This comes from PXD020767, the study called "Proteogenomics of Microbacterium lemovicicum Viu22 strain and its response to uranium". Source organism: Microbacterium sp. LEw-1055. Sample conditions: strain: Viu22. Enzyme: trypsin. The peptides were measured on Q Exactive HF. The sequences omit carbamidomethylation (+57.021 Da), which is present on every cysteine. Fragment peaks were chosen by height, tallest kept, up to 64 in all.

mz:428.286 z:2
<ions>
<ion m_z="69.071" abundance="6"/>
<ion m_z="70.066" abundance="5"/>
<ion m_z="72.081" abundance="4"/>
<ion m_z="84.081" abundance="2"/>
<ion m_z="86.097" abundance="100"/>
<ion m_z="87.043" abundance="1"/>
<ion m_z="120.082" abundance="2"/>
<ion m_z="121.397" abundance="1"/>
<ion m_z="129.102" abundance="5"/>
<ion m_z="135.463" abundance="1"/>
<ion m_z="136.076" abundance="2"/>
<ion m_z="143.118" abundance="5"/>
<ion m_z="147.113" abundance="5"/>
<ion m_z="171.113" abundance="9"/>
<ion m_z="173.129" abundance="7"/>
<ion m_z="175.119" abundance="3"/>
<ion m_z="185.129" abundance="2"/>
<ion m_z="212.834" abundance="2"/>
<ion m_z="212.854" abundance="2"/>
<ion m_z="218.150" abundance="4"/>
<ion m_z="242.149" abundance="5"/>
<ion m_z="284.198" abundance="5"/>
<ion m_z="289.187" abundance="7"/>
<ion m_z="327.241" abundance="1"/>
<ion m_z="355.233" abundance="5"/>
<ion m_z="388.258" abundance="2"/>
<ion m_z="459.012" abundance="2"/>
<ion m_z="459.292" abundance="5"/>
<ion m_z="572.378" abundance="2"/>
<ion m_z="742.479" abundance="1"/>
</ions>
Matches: {"IGILAVAAK": "99%"}
Modifications: none
Monoisotopic mass: 854.5589 Da
Share of listed intensity explained: 83%
Bonds covered: 8 of 8
Order taken from the database: none
What each peak is: [(72.081, "immonium V"), (84.081, "immonium K-NH3"), (86.097, "immonium L/I"), (129.102, "y1-H2O"), (143.118, "a2"), (147.113, "y1"), (171.113, "b2"), (185.129, "internal-LA"), (218.150, "y2"), (242.149, "internal-AVA"), (284.198, "b3"), (289.187, "y3"), (355.233, "internal-GILA"), (388.258, "y4"), (459.292, "y5"), (572.378, "y6"), (742.479, "y8")]